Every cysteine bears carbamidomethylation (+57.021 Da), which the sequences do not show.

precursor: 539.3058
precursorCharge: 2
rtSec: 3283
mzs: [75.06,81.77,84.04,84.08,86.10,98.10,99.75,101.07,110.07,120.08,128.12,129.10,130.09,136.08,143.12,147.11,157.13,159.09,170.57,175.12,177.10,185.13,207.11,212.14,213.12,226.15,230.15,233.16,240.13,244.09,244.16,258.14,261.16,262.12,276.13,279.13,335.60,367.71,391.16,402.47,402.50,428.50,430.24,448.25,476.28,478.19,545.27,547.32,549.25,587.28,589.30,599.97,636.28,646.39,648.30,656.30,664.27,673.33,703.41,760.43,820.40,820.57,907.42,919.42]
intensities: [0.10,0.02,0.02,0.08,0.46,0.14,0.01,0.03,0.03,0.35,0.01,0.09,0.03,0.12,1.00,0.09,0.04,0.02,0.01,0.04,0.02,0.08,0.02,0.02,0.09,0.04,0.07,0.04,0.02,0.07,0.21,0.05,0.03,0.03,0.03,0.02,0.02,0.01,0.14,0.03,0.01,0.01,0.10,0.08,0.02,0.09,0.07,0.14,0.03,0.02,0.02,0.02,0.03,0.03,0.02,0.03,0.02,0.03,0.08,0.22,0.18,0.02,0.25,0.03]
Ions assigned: y1+ +R at 175.12; y4+ +SVS at 448.25; y5+ +V at 547.32; y6+ +V at 646.39; y7+ +G at 703.41; y8+ +G at 760.43; y4-H2O+ at 430.24; a2+ at 143.12; LF-CO internal at 233.16; LF internal at 261.16; FGG internal at 262.12; imm L/I at 86.10; imm F at 120.08
Likeliest peptide: GLFGGVVSVSR
Confidence: very strong, 99%
Formula: C48H80N14O14
Theoretical neutral mass: 1076.5978 Da
Share of listed intensity explained: 49%
Cleavages seen: 6 of 10
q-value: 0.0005
Order taken from the database: G1-F3, S8-S10

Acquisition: The sample derives from Schistosoma mansoni. Reanalysis of shotgun proteomics data from dissected esophageal fragments of adult Schistosoma mansoni worms, aimed at characterising esophageal gland proteins (such as MEG proteins) as potential vaccine antigens. The original design compared esophageal fragments with the posterior male body as a reference proteome. Sample conditions: material: esophageal fragment of adult worm; time: adult, 45 days after mouse infection. The protein sample was treated with trypsin for digestion. Instrument = Q Exactive HF.